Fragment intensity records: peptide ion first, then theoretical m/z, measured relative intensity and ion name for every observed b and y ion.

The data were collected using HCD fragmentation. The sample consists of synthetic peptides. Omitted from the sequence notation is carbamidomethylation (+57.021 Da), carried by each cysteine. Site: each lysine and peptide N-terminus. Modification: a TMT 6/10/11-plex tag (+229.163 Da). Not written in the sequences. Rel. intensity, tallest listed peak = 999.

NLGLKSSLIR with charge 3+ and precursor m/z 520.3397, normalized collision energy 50
175.119 999 y1
288.203 100 y2
344.213 669 b1
401.287 50 y3
457.297 210 b2
488.319 90 y4
492.834 210 b5^2
514.319 669 b3
523.350 20 y7^2
536.350 120 b6^2
551.861 30 y8^2
575.351 140 y5
579.866 80 b7^2
627.403 250 b4
932.609 20 y6
1102.715 30 y8

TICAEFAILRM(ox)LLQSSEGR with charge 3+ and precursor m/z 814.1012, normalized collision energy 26
175.119 240 y1
232.140 999 y2
331.218 200 b1
444.302 150 b2
448.215 80 y4
535.247 160 y5
604.333 60 b3
663.306 170 y6
702.897 260 b10^2
776.390 250 y7
804.412 539 b5
818.946 300 y14^2
832.957 190 b12^2
889.474 290 y8
951.481 100 b6
953.528 140 b14^2
997.044 80 b15^2
999.001 130 y17^2
1022.518 180 b7
1036.509 120 y9
1055.543 200 y18^2
1105.082 529 b17^2
1133.592 190 b18^2
1135.602 110 b8
1248.686 80 b9

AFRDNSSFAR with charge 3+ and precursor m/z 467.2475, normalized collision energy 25
175.119 619 y1
197.116 20 y3^2
240.632 20 y4^2
246.156 90 y2
301.207 100 b1
302.692 140 b3^2
360.206 410 b4^2
393.224 280 y3
417.227 110 b5^2
448.276 140 b2
460.743 60 b6^2
480.257 320 y4
504.259 240 b7^2
550.268 90 y9^2
567.289 260 y5
577.793 649 b8^2
613.312 999 b9^2
681.331 280 y6
719.404 20 b4
796.358 130 y7

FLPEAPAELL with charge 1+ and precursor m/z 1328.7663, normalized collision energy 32
377.239 659 b1
490.323 999 b2
542.318 180 y5
587.375 30 b3
613.356 50 y6
716.418 549 b4
787.455 500 b5
839.451 100 y8
884.508 20 b6
952.535 20 y9
955.545 50 b7
1084.588 120 b8
1197.672 60 b9

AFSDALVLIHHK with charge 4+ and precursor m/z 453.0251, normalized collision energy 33
257.171 250 y2^2
301.207 150 b1
325.700 999 y3^2
325.882 30 y6^3
376.276 340 y1
382.242 300 y4^2
438.784 609 y5^2
448.276 190 b2
488.319 899 y6^2
513.335 529 y2
535.308 90 b3
544.861 240 y7^2
580.379 70 y8^2
637.893 20 y9^2
650.335 539 b4
721.372 370 b5
763.478 20 y4
834.456 80 b6